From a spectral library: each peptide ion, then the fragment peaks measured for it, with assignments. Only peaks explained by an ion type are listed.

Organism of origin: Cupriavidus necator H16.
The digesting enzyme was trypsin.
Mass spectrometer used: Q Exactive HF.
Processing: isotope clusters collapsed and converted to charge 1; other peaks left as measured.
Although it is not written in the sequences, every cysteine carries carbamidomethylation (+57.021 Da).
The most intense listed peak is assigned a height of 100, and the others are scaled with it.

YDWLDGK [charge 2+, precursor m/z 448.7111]
[129.103, 12.6] (y(1)-H2O)
[130.087, 4.7] (y(1)-NH3)
[136.076, 100.0] (immonium Y)
[147.113, 6.9] (y(1))
[159.092, 22.1] (immonium W)
[186.124, 2.0] (y(2)-H2O)
[204.134, 19.9] (y(2))
[251.102, 7.0] (a(2))
[274.119, 3.9] (internal DW-CO)
[279.098, 3.6] (b(2))
[301.150, 3.1] (y(3)-H2O)
[302.114, 4.4] (internal DW)
[319.161, 20.5] (y(3))
[414.236, 2.3] (y(4)-H2O)
[432.247, 5.5] (y(4))
[618.325, 3.3] (y(5))
[733.353, 2.9] (y(6))
Reliability: 99%